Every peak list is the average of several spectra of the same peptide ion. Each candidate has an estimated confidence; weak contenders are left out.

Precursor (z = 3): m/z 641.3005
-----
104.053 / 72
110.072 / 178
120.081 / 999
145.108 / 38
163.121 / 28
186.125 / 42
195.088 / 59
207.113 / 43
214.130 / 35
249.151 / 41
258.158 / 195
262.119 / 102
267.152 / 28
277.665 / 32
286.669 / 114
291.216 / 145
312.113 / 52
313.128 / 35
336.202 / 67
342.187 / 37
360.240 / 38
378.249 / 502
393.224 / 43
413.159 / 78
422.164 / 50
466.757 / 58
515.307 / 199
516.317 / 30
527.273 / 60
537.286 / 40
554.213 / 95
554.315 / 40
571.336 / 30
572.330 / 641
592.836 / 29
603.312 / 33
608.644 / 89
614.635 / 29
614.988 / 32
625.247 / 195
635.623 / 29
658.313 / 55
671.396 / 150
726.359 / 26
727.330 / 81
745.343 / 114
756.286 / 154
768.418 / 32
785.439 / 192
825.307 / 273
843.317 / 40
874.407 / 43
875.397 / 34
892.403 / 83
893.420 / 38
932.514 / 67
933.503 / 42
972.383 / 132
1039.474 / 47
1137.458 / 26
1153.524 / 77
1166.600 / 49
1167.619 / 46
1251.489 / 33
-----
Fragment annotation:
imm M 104.053
imm H 110.072
imm F 120.081
whole tag 145.108
internal GH 195.088
y3-H2O++ 249.151
y3++ 258.158
internal FN 262.119
y4-H2O++ 277.665
y4++ 286.669
y1+ 291.216
b1+ 312.113
y5++ 336.202
b2-H3PO4+ 342.187
y2-H2O+ 360.240
y2+ 378.249
y6++ 393.224
b2-H2O+ 422.164
y7++ 466.757
y3+ 515.307
y3+ M+1 516.317
b4-H3PO4+ 527.273
b3+ 554.213
y4-H2O+ 554.315
y4+ 572.330
parent-H3PO4+++ 608.644
b4+ 625.247
parent-NH3+++ 635.623
b5-H3PO4+ 658.313
y5+ 671.396
b6-H3PO4+ 745.343
b5+ 756.286
y6-NH3+ 768.418
y6+ 785.439
b6-H2O+ 825.307
b6+ 843.317
b7-H3PO4+ 892.403
b7-H3PO4+ M+1 893.420
y7+ 932.514
y7+ M+1 933.503
b7-H2O+ 972.383
b8-H3PO4+ 1039.474
b8+ 1137.458
b9-H3PO4+ 1153.524
y9+ 1166.600
y9+ M+1 1167.619
b9+ 1251.489
Hits:
1) [iTRAQ4plex]-S[Phospho]QNAMSFFNVGHSK[iTRAQ4plex] (prob. 99%)
Modified residues: an iTRAQ 4-plex tag on the N-terminus, phosphorylation on S1 and an iTRAQ 4-plex tag on K14
Molecular formula: C75[13C]6H125N22[15N]2O26PS
Theoretical neutral mass: 1920.8797 Da
Explained intensity: 90%
Organism: Mus musculus

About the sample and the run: The sample was prepared from Mus musculus. The fragments were produced by HCD.